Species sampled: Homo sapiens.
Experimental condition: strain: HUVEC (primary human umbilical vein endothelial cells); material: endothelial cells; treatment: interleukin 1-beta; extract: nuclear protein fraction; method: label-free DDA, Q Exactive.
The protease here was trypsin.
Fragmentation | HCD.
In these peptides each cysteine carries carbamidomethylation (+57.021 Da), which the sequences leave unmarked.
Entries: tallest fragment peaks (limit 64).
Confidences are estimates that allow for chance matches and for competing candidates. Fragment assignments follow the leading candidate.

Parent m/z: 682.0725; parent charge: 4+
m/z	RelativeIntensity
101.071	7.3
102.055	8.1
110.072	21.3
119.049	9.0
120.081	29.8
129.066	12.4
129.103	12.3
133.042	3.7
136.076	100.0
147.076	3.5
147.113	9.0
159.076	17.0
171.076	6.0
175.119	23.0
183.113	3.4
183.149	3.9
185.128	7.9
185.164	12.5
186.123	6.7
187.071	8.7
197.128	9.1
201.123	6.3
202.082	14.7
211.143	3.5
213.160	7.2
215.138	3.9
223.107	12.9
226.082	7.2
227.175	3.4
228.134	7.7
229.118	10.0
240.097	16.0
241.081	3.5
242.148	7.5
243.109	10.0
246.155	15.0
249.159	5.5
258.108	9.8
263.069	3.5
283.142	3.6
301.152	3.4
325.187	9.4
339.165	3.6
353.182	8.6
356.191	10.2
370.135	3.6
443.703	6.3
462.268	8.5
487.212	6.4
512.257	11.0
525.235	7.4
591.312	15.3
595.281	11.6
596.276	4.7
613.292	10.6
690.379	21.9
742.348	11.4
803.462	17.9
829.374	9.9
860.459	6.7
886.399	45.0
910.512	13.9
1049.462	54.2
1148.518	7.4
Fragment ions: 136.076 imm Y; 1049.462 y9; 886.399 y8; 175.119 y1; 110.072 imm H; 159.076 int AS; 240.097 b2-H2O; 246.155 y2; 202.082 int SN; 595.281 b5-H2O; 742.348 y6; 512.257 y4; 613.292 b5; 356.191 int QIN; 243.109 int NQ; 229.118 int ID; 829.374 y7; 258.108 b2; 197.128 int LT-H2O; 187.071 int DA; 353.182 b3-H2O; 102.055 a1; 228.134 int IN; 242.148 int QI; 525.235 y9++; 101.071 imm Q; 201.123 int ID-CO; 443.703 y8++; 215.138 int LT; 241.081 b2-NH3; 301.152 int SNV
Peptide candidates:
- EQINQLTSYIDASNVYGSTEHEAR [90%]
Backbone bonds with an ion: 9 of 23
Protein's organism: Homo sapiens
Observed mass: 2724.261 Da